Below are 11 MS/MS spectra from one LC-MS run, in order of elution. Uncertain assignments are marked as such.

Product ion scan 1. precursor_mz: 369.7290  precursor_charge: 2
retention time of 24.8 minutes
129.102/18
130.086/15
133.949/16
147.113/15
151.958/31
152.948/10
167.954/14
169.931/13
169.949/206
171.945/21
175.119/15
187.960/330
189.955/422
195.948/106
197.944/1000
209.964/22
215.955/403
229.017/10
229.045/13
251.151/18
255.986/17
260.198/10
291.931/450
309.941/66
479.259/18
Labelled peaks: none made
Best match: unknown
Observed mass: 737.443 Da

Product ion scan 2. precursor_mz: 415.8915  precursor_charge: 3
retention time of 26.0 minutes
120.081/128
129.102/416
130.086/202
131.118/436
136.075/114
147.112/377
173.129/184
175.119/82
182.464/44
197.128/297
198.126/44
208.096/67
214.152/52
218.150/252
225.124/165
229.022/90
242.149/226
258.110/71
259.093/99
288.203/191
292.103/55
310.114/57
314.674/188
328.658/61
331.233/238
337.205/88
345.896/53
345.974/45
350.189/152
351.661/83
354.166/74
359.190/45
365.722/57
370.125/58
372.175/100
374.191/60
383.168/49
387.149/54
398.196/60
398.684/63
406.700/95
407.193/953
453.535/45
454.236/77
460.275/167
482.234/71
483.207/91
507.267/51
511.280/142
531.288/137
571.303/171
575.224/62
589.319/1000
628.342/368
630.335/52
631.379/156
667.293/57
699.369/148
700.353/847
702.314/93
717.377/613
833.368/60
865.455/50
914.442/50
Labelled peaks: none made
Best match: unknown
Observed mass: 1244.653 Da

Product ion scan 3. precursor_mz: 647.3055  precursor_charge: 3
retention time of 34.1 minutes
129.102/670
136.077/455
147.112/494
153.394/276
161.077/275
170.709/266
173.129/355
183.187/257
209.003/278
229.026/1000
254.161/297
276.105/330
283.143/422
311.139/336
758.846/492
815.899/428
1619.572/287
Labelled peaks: none made
Best match: no confident match
Observed mass: 1938.895 Da

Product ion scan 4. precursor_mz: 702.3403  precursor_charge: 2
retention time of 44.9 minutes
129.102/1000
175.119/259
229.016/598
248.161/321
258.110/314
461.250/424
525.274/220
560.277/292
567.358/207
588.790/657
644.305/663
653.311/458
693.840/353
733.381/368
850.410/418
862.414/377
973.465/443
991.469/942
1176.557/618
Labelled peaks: none made
Best match: unidentified
Observed mass: 1402.666 Da

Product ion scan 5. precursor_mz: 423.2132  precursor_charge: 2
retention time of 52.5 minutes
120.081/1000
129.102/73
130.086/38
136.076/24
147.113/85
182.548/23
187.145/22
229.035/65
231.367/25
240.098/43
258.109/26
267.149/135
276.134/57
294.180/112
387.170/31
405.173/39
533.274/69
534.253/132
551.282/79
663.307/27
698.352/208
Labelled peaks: 120.081 Imm-F, 294.180 y2, 147.113 y1, 129.102 y1-H2O, 240.098 b3-H2O, 405.173 b4, 130.086 y1-NH3, 387.170 b4-H2O, 258.109 b3
Best match: GEAFFFK
P(correct): 55%
Observed mass: 844.412 Da

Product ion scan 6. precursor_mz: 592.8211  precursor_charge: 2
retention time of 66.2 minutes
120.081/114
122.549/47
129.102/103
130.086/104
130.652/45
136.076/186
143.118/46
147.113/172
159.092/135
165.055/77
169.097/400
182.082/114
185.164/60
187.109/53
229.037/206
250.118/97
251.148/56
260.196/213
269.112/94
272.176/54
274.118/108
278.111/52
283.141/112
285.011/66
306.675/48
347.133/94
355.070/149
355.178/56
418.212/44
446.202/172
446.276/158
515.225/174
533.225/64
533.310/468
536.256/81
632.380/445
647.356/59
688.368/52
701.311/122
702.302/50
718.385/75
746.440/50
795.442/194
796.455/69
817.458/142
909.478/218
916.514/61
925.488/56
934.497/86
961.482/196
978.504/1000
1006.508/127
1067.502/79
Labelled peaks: 909.478 y7, 260.196 y2, 136.076 Imm-Y, 147.113 y1, 120.081 Imm-F, 130.086 y1-NH3, 129.102 y1-H2O, 647.356 b5
Best match: KFTRNDYLK
P(correct): 70%
Observed mass: 1183.628 Da

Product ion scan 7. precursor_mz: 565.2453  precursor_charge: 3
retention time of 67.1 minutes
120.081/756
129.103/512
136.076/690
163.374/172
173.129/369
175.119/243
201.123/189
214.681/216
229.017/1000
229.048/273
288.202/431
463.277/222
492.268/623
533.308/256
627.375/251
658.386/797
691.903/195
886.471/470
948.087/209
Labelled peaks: none made
Best match: none found
Observed mass: 1692.714 Da

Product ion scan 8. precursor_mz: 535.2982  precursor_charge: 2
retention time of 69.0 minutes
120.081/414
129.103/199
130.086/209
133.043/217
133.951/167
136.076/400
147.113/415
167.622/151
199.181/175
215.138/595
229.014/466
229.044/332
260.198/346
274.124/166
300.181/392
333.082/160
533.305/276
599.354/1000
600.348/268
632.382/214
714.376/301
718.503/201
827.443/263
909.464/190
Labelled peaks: none made
Best match: no reliable match
Observed mass: 1068.582 Da

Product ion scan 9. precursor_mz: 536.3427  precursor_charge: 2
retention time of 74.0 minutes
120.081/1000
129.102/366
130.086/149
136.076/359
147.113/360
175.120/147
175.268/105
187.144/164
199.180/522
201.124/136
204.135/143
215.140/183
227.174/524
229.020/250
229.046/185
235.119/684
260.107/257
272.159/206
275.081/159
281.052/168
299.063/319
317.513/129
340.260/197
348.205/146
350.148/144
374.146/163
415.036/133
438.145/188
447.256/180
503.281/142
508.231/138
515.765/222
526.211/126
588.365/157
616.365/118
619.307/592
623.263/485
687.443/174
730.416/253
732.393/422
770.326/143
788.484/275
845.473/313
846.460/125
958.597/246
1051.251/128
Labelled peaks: none made
Best match: unknown
Observed mass: 1070.671 Da

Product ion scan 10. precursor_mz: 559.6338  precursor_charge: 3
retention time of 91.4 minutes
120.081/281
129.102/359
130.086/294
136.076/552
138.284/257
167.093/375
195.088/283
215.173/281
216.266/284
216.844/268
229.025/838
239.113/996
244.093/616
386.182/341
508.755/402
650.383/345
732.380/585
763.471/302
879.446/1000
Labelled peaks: none made
Best match: none found
Observed mass: 1675.880 Da

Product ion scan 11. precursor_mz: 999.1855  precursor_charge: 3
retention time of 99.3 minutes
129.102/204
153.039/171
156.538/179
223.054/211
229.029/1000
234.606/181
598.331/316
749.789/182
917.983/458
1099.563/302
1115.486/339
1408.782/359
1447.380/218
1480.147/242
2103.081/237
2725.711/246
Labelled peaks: 917.983 y17++, 1408.782 y13, 598.331 y5, 1099.563 y10, 129.102 y1-H2O
Best match: ATTESTSVTVAIPDVDPLVDSTVVHISNK
P(correct): 60%
Observed mass: 2994.535 Da

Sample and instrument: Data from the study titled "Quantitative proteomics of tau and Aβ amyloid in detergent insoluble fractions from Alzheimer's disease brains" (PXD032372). The sample was obtained from Homo sapiens. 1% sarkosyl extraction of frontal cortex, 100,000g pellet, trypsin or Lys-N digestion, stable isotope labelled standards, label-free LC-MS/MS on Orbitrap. Sample details: material: frontal cortex; clinical group: Alzheimer's disease. Digestion protease: trypsin. Mass spectrometer Orbitrap Eclipse, fragmentation HCD.